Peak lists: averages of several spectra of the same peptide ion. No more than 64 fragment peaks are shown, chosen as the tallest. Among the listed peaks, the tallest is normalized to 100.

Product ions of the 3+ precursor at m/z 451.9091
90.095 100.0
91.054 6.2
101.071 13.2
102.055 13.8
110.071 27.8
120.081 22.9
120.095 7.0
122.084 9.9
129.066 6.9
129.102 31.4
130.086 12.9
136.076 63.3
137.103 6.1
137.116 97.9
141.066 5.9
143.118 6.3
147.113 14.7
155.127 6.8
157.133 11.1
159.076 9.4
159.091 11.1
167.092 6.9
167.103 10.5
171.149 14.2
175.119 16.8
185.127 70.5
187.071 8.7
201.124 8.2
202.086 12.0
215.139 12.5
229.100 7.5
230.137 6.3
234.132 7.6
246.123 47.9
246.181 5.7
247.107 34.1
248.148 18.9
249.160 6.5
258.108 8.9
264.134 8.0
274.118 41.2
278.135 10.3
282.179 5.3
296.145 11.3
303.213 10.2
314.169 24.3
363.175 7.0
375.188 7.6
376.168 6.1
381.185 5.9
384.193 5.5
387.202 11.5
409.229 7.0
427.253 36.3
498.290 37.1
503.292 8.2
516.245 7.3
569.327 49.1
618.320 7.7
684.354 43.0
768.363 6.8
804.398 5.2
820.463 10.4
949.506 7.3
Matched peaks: y1 185.127, Imm-Y 136.076, y5 569.327, y6 684.354, b2-H2O 274.118, y4 498.290, y3 427.253, y2 314.169, Imm-E 102.055, a1 101.071, b3-H2O 387.202, y7 820.463, int. DAA 258.108, a2 264.134, y8 949.506, b4-H2O 516.245, int. EK[Label:13C(6)15N(2)]D-H2O 363.175, b6-NH3 768.363, int. EK[Label:13C(6)15N(2)]D 381.185, b6-H2O(2+) 384.193
Interpretation: QYIEK[Label:13C(6)15N(2)]DAALER[Label:13C(6)15N(4)] [99%]
Modified residues: a heavy SILAC label on K5 and a heavy SILAC label on R11 | Elemental formula: C46[13C]12H94N10[15N]6O20 | Matched intensity: 40% | Backbone bonds with an ion: 8 of 10 | Organism: Escherichia coli | Stretches of unproven order: Q1-I3

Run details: This one is from Escherichia coli. Fragmentation technique: HCD.